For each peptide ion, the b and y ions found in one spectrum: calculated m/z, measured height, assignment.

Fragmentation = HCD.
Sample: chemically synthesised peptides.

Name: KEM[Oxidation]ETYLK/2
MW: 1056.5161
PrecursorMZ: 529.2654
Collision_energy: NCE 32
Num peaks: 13
147.113 100 y1
258.145 10 b2
260.197 29 y2
405.180 3 b3
423.260 9 y3
524.308 5 y4
534.223 7 b4
635.271 10 b5
653.350 9 y5
798.334 29 b6
800.386 21 y6
911.418 24 b7
929.428 33 y7

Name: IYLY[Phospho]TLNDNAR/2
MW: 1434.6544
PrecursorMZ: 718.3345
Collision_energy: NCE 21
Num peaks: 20
175.119 4 y1
246.156 3 y2
277.155 49 b2
360.199 6 y3
390.239 19 b3
475.226 10 y4
580.261 100 y9²⁺
589.269 24 y5
633.268 24 b4
661.792 47 y10²⁺
702.353 15 y6
734.316 6 b5
803.401 33 y7
847.400 9 b6
961.443 5 b7
1046.430 45 y8
1076.470 3 b8
1159.514 56 y9
1261.550 3 b10
1322.578 3 y10

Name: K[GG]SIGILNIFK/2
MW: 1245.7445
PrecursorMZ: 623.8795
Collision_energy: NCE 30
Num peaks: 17
147.113 25 y1
294.181 44 y2
330.177 23 b2
407.265 12 y3
443.261 41 b3
500.283 7 b4
521.308 21 y4
613.367 23 b5
634.392 41 y5
726.451 12 b6
747.476 12 y6
804.498 100 y7
840.494 23 b7
917.582 84 y8
953.578 12 b8
1004.614 58 y9
1100.646 8 b9

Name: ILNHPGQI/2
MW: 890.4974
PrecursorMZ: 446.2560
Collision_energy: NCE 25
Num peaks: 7
132.102 51 y1
227.175 40 b2
380.709 22 b7²⁺
414.235 43 y4
665.337 100 y6
760.410 63 b7
778.421 81 y7

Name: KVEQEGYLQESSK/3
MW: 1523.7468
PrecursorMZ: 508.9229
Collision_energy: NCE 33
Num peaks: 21
147.113 15 y1
228.171 6 b2
234.145 19 y2
243.140 2 b4²⁺
289.643 3 y5²⁺
307.661 10 b5²⁺
321.177 42 y3
336.172 5 b6²⁺
346.185 15 y6²⁺
357.213 8 b3
427.716 2 y7²⁺
450.219 56 y4
485.272 21 b4
578.278 100 y5
614.314 11 b5
671.336 82 b6
691.362 95 y6
834.399 73 b7
854.425 19 y7
911.447 15 y8
947.483 8 b8

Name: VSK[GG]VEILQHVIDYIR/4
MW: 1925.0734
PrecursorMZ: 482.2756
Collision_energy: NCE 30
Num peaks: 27
175.119 16 y1
187.108 15 b2
264.661 2 b4²⁺
288.203 9 y2
329.182 6 b5²⁺
386.221 4 y9³⁺
429.246 29 b3
451.266 45 y3
458.256 79 y7²⁺
522.285 23 y8²⁺
528.314 13 b4
566.293 49 y4
574.825 7 b9²⁺
578.827 93 y9²⁺
580.665 11 y13³⁺
609.676 30 y14³⁺
624.359 3 b10²⁺
635.369 81 y10²⁺
657.357 30 b5
679.377 100 y5
699.891 67 y11²⁺
749.425 63 y12²⁺
770.441 12 b6
778.446 74 y6
915.505 61 y7
1043.563 18 y8
1156.647 5 y9

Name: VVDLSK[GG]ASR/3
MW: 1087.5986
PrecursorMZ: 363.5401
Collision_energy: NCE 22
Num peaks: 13
175.119 11 y1
199.144 47 b2
262.151 24 y2
314.171 20 b3
331.683 50 y5²⁺
333.188 67 y3
388.225 33 y6²⁺
445.738 84 y7²⁺
495.272 50 y8²⁺
575.326 36 y4
662.358 100 y5
775.442 14 y6
890.469 8 y7

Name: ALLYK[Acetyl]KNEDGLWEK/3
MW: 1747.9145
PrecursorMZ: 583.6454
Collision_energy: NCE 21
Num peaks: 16
185.128 19 b2
298.213 5 b3
462.235 1 y3
501.785 3 b8²⁺
559.298 2 b9²⁺
559.777 3 y9²⁺
631.381 1 b5
632.340 4 y5
644.830 13 y10²⁺
726.362 58 y11²⁺
747.367 4 y6
782.904 100 y12²⁺
839.446 4 y13²⁺
876.410 1 y7
990.453 1 y8
1118.548 1 y9

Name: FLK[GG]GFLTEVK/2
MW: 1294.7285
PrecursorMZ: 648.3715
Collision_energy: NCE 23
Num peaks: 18
147.113 13 y1
246.181 18 y2
261.160 22 b2
375.224 6 y3
476.271 12 y4
503.298 66 b3
518.295 77 y8²⁺
560.319 6 b4
574.837 21 y9²⁺
589.356 8 y5
707.388 7 b5
736.424 7 y6
793.445 100 y7
820.472 10 b6
921.519 6 b7
1035.583 56 y8
1050.562 16 b8
1149.630 12 b9